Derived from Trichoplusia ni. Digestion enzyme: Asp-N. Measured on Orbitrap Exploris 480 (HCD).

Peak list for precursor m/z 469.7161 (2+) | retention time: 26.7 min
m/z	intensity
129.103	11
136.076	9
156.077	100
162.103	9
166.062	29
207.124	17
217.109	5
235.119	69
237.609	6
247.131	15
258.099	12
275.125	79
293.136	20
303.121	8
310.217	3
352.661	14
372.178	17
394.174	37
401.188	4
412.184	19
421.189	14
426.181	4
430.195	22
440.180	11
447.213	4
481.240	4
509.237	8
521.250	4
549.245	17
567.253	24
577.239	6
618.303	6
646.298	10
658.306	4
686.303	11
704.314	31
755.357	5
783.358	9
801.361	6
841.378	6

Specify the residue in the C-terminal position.
Histidine, symbol H.

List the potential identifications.
PHHHHHH
Certainty: confident, 99%

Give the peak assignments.
y1 (156.077); a2 (207.124); b2-18 (217.109); b2 (235.119); y2-18 (275.125); y2 (293.136); y5^2+ (352.661); b3 (372.178); y3-18 (412.184); y6^2+ (421.189); y3 (430.195); a4 (481.240); b4 (509.237); y4-18 (549.245); y4 (567.253); a5 (618.303); b5 (646.298); y5 (704.314); a6 (755.357); b6 (783.358); y6 (841.378)